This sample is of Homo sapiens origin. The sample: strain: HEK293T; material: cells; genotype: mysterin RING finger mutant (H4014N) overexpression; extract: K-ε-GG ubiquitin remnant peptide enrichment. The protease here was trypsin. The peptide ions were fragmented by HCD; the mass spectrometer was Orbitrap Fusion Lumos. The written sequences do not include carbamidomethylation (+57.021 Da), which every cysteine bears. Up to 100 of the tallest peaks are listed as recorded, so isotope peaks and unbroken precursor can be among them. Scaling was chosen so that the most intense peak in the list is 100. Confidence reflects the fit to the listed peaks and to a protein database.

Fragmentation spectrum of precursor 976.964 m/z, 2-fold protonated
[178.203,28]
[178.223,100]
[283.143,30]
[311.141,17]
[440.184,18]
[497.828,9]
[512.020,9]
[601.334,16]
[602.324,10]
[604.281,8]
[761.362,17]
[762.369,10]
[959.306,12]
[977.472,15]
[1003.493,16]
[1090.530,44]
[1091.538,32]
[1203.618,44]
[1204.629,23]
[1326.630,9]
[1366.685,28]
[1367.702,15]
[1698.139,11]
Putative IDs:
1. FYEFYLSK[+114.0429]CPESLR [99%]
Modified residues: a diglycine remnant of ubiquitin on K8
Molecular formula: C90H129N21O26S
Calculated mass: 1951.9138 Da
Intensity explained: 59%
Cleavages seen: 8 of 13
From protein: Zinc finger MYM-type protein 3 (ZMYM3, Q14202)
Position in protein: 1299-1312
Observed mass: 1951.913 Da
Peak labels: a2 283.143, b2 311.141, b3 440.184, y5 601.334, y9^2 602.324, y6 761.362, y6+i 762.369, y7 1003.493, y8 1090.530, y8+i 1091.538, y9 1203.618, y9+i 1204.629, y10 1366.685